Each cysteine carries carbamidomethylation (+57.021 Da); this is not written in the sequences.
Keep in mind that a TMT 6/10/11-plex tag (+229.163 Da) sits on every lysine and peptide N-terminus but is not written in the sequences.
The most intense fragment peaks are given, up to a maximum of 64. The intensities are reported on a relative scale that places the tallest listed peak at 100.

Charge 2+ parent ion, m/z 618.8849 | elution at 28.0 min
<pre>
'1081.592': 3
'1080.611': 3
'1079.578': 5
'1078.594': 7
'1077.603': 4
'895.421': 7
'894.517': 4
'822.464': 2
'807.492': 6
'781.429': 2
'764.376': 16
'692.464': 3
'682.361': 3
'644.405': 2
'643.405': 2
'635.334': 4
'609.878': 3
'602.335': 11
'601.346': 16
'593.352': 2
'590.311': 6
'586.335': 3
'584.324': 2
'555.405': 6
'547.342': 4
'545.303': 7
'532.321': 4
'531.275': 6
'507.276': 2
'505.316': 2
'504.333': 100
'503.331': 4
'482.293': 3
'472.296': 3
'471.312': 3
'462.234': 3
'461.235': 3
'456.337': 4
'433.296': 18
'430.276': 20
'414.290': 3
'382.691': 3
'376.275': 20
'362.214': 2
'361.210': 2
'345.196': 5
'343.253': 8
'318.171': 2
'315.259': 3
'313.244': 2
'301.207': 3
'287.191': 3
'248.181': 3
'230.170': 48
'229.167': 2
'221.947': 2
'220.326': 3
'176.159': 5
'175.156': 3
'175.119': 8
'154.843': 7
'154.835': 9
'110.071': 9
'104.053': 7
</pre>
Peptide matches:
* LLHVLQER (confidence 65%)
* LLVHLQER (confidence 25%)
The order of two neighbouring residues is in doubt.
Interpreted peaks (first sequence):
imm. H	110.071
y1	175.119
cleaved tag	230.170
a1	315.259
b1	343.253
b2	456.337
y4	545.303
prec-H2O++	609.878
b4	692.464
y6	781.429
y7	894.517

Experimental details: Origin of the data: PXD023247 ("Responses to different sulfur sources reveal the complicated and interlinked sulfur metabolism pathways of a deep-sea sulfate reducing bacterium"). The sample analysed here came from Oceanidesulfovibrio marinus. The sample: run type: fraction series; strain: CS1; material: cells. Protease: trypsin. Fragmentation: HCD; instrument: Q Exactive Plus.